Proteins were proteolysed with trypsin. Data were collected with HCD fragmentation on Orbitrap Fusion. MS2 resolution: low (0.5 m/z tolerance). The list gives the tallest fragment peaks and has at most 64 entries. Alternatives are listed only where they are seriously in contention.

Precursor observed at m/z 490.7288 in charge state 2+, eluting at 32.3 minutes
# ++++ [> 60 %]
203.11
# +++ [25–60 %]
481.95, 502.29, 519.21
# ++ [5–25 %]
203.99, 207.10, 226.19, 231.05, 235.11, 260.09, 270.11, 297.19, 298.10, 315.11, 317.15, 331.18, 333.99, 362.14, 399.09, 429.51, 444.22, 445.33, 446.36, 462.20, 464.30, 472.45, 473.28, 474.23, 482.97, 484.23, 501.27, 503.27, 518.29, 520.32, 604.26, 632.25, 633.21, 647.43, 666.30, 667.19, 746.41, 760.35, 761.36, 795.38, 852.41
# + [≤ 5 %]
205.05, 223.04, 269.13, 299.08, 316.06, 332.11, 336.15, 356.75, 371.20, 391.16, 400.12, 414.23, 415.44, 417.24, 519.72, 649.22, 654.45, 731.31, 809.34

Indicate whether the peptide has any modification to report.
Nope.

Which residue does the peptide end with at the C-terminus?
S, serine.

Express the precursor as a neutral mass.
979.443 Da, where the mass equals 2 times (m/z − 1.00728).

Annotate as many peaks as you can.
y(2)	203.11
y(5)	519.21
precursor-H2O²⁺	481.95
y(5)-NH3 or b(5)-NH3	502.29
b(7)-H2O	760.35
y(3)	331.18
y(5)-H2O or b(5)-H2O	501.27
b(6)-H2O	632.25
b(3)-NH3	298.10
y(5)²⁺	260.09
y(6)	666.30
b(3)	315.11
b(3)-H2O	297.19
y(8)	852.41
y(7)	795.38

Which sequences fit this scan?
QGEFGMKPS - firm, 99%

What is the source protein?
Protein PLASTID MOVEMENT IMPAIRED 1 (PMI1, Q9C8E6), residues 297 to 305; number of other genes with the same peptide: 2.

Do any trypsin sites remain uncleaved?
It has none.